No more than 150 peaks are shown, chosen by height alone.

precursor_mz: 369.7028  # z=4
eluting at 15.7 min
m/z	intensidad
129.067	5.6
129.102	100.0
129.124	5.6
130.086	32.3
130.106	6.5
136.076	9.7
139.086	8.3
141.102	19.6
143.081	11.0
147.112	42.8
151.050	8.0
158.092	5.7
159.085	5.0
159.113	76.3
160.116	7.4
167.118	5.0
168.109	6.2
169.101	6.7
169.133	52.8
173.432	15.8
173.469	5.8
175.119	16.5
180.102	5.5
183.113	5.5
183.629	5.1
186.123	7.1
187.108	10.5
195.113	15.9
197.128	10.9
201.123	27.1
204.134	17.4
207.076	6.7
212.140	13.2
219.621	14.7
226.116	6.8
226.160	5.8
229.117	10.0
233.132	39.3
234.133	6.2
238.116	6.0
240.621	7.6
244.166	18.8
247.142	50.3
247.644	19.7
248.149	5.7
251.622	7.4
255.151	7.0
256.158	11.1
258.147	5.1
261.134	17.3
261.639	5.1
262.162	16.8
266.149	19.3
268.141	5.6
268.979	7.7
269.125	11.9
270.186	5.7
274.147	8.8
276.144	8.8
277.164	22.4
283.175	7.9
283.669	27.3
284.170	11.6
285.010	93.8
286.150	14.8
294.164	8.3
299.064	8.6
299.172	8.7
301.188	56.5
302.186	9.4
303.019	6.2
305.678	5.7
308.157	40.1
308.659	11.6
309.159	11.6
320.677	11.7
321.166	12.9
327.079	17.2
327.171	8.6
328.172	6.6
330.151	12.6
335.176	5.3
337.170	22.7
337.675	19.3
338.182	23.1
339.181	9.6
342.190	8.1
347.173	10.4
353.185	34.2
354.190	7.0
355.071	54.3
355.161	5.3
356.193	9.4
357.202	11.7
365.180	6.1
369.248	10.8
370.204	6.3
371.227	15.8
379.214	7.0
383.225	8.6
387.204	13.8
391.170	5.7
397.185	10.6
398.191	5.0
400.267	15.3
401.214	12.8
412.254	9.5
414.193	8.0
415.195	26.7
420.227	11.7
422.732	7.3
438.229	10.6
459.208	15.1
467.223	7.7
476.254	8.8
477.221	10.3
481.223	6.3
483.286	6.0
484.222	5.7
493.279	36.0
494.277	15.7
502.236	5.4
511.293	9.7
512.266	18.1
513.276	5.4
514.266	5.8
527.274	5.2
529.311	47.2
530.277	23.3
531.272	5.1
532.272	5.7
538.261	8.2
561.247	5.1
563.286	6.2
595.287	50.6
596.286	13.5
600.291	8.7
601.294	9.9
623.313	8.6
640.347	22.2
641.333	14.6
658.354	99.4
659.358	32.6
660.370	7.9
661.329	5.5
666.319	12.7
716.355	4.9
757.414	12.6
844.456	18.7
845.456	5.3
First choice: KM[Oxidation]KDLSVEERPK (confidence 99%)
Error: +0.5 ppm
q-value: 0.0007
Source protein: Phenylalanine--tRNA ligase alpha subunit (pheS, Q8RHB4)
Protein positions: 45-56
Species: Fusobacterium nucleatum
Neutral mass: 1474.782 Da
Matched peaks: 129.102: y1-H2O | 130.086: y1-NH3 | 130.106: y1-H2O isotope | 147.112: y1 | 212.140: b2-CH4SO | 244.166: y2 | 251.622: b4-NH3++ | 256.158: y4-H2O++ | 308.157: b5-NH3++ | 308.659: b5-NH3++ isotope | 320.677: y5-H2O++ | 321.166: y5-NH3++ | 379.214: y6++ | 387.204: b3-NH3 | 397.185: int(EER-H2O) | 398.191: int(EER-H2O) isotope | 400.267: y3 | 401.214: b7-NH3++ | 415.195: int(EER) | 422.732: y7++ | 502.236: b4-NH3 | 511.293: y4-H2O | 514.266: int(VEER) | 529.311: y4 | 640.347: y5-H2O | 641.333: y5-NH3 | 658.354: y5 | 659.358: y5 isotope | 757.414: y6 | 844.456: y7 | 845.456: y7 isotope

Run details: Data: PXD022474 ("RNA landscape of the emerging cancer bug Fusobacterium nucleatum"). The sample under study is from Fusobacterium nucleatum subsp. nucleatum ATCC 23726. The sample: strain: ATCC 23726. Digestion was done with trypsin. The instrument was Orbitrap Fusion, and the fragmentation method was HCD.